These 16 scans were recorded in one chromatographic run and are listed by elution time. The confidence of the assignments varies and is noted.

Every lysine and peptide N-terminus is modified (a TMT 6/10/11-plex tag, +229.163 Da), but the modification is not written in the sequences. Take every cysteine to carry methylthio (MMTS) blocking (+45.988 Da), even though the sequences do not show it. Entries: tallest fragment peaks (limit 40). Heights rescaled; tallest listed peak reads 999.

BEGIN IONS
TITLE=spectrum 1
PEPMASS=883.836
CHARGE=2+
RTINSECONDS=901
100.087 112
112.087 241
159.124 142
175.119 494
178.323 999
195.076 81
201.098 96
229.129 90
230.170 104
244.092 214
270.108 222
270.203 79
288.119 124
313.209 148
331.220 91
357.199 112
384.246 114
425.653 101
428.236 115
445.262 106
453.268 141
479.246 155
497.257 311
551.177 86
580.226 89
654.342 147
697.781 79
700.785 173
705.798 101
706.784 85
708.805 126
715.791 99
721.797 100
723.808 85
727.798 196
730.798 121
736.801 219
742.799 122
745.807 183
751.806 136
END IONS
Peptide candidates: no confident match

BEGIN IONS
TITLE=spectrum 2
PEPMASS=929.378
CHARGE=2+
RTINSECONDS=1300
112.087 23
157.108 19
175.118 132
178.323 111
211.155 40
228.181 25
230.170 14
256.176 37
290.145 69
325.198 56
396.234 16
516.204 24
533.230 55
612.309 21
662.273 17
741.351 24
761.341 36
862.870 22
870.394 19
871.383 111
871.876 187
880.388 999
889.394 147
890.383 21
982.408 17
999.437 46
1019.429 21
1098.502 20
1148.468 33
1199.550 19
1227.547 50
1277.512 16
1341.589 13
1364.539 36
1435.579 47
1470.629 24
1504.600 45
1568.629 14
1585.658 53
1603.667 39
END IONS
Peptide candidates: none found

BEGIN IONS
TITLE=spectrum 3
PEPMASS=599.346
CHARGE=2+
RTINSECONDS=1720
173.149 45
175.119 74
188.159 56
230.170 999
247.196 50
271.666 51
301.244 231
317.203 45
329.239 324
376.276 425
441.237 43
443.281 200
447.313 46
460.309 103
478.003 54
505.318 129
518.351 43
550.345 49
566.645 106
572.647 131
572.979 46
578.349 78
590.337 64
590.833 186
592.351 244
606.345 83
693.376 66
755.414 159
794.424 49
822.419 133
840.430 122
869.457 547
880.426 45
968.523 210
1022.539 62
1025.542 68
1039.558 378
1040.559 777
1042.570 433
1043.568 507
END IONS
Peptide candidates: no peptide assigned

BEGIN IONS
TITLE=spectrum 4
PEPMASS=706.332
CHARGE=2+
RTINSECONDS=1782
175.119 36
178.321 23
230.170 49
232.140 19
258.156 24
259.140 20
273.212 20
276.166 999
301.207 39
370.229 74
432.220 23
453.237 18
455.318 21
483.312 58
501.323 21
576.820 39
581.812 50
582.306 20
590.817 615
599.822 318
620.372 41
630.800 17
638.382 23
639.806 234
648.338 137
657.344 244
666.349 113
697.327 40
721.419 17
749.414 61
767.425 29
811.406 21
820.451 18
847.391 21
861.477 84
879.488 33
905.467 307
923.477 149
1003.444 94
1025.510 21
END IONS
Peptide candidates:
* S(+79.97)ALHTASEMR (confidence 55%)
* SALHT(+79.97)ASEMR (confidence 20%)
* SALHTAS(+79.97)EMR (confidence 10%)
Same sequence; the site is what is uncertain.
Labelled peaks for the first candidate: y1 (175.12), cleaved tag (230.17), b2-98 (370.23), b3-98 (483.31), b4-98 (620.37), precursor-98^2 (657.34), precursor-18^2 (697.33), b5-98 (721.42), b7-98 (879.49)

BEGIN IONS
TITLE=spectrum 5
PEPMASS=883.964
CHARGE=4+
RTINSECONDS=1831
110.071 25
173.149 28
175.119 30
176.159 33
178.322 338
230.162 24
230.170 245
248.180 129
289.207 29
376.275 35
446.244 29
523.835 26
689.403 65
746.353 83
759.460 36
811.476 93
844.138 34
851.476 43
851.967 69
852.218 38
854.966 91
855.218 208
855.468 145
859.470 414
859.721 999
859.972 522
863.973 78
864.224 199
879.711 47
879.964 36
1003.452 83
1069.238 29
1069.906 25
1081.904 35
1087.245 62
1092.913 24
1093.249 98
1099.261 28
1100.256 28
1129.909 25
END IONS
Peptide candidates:
* SEANDAADSS(+79.97)AKEKGEEKPESK (confidence 45%)
* SEANDAADS(+79.97)SAKEKGEEKPESK (confidence 40%)
Same sequence; the site is what is uncertain.
Labelled peaks for the first candidate: cleaved tag (230.17), a1 (289.21), y1 (376.28), b2 (446.24), y5^2 (523.84), y4 (689.40), b5 (746.35), y12^3 (759.46), y14^3 (844.14), precursor-98^4 (859.47), precursor-98^4+i (859.72), precursor-98^4+2i (859.97), precursor-17^4 (879.71), precursor-17^4+i (879.96), b8 (1003.45)

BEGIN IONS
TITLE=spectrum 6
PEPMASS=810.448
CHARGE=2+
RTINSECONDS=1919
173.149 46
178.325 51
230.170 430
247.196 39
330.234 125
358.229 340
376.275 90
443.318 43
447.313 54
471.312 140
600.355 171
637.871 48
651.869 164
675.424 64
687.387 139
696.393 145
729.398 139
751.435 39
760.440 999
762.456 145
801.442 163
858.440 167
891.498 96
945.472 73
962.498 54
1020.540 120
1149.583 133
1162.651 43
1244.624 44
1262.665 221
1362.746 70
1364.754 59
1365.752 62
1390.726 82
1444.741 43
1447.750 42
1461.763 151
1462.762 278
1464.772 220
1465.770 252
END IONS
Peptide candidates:
* QITEEDLEGK (confidence 50%)
Labelled peaks: cleaved tag (230.17), a1 (330.23), b1 (358.23), y1 (376.28), a2 (443.32), b2 (471.31), y4 (675.42), precursor-18^2 (801.44), b6 (945.47), y8 (1149.58), b9 (1244.62), y9 (1262.67)

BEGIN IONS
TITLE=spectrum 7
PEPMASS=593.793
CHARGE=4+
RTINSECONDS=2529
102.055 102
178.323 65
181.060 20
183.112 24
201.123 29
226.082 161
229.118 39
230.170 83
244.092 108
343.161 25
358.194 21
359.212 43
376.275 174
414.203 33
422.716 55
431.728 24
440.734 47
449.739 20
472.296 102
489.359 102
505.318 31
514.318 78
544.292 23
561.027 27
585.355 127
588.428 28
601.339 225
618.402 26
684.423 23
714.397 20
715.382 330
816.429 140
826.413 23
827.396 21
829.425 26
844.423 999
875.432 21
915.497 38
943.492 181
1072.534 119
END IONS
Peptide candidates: no peptide assigned

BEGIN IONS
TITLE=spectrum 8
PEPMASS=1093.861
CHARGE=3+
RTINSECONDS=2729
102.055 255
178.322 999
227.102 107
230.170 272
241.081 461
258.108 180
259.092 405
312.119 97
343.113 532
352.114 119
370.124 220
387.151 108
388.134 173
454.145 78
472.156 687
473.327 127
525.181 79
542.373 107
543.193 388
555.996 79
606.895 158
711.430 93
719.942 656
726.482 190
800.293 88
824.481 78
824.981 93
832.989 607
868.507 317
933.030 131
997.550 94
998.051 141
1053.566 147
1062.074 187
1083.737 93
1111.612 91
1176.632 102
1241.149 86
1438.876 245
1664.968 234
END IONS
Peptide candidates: unassigned

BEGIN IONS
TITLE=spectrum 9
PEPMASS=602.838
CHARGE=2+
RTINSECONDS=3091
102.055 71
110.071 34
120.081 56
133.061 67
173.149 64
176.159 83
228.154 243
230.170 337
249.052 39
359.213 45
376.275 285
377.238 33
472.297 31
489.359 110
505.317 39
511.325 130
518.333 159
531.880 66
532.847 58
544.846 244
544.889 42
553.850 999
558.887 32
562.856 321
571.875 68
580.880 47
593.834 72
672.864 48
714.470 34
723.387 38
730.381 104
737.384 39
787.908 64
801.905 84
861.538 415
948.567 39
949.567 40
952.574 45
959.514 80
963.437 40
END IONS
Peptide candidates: no peptide assigned

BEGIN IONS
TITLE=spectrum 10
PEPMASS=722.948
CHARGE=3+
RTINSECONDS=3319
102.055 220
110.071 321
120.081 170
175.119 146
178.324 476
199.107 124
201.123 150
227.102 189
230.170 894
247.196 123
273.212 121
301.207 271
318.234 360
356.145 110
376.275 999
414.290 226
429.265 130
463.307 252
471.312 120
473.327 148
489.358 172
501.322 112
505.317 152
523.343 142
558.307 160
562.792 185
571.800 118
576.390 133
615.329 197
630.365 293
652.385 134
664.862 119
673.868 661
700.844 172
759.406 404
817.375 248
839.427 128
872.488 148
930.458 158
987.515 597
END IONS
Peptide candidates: unassigned

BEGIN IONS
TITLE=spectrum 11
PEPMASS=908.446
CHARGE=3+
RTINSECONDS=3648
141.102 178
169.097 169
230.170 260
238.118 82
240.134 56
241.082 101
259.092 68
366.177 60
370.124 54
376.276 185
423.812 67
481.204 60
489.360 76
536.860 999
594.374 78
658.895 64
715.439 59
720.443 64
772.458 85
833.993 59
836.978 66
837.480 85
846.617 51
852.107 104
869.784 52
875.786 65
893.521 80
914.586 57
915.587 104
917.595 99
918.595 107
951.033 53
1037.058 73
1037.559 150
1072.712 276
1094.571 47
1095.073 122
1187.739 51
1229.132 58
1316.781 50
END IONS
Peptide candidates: unassigned

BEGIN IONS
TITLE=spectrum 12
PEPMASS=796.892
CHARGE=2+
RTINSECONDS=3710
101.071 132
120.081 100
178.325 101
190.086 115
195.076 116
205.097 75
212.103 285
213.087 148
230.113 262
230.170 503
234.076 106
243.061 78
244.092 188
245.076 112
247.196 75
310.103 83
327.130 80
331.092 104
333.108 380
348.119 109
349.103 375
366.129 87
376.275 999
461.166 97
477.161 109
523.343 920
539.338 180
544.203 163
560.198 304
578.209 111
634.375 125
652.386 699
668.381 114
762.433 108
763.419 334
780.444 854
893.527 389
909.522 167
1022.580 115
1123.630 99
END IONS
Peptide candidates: unidentified

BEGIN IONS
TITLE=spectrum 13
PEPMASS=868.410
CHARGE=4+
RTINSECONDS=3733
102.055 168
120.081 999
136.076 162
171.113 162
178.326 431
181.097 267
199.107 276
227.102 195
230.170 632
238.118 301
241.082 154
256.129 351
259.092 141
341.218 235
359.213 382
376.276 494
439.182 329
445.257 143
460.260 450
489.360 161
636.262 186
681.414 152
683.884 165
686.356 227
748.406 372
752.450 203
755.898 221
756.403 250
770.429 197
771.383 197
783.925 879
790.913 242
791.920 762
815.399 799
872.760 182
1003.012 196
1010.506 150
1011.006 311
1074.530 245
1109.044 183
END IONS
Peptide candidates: unidentified

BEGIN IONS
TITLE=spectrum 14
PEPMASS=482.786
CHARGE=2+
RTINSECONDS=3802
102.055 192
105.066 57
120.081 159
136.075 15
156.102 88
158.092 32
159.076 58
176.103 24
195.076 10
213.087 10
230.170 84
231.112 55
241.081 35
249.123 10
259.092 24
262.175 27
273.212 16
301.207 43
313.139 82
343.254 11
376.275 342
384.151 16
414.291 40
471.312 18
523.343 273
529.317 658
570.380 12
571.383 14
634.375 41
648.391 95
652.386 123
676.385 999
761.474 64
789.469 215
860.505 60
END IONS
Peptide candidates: no confident match

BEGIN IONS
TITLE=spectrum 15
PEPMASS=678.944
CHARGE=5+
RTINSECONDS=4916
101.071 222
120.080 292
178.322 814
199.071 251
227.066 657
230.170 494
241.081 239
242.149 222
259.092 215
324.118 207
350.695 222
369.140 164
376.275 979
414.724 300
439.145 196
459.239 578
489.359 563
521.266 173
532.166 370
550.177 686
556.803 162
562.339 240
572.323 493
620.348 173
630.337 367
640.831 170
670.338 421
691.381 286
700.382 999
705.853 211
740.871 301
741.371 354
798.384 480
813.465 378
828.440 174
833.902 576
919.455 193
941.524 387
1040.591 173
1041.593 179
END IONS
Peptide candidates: no confident match
A peptide near this m/z would explain some peaks: NDLQLQVQAEADGLADAEERCDQLIK (5+), giving y1 (376.28), b2 (459.24), y2 (489.36), b3 (572.32), b4 (700.38), b5 (813.47), b6 (941.52), b7 (1040.59)

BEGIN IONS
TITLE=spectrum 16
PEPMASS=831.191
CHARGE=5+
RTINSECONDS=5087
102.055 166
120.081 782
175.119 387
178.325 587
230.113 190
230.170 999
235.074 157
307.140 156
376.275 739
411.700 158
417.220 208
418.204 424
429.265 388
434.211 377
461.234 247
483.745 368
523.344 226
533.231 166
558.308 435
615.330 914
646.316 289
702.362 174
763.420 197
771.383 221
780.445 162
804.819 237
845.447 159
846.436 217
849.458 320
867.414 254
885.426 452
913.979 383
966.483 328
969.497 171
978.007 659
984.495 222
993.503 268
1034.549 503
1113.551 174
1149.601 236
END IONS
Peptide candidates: unassigned

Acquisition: The analysed material came from Mus musculus. Sample details: strain: C57BL/6J; material: quadriceps muscle; extract: TiO2 phosphopeptide enrichment (acetyl-lysine flow-through); sex: female; mixed groups: young, aged, aged + Corylin, pooled reference. Cleaved with trypsin. MS instrument: Orbitrap Fusion Lumos.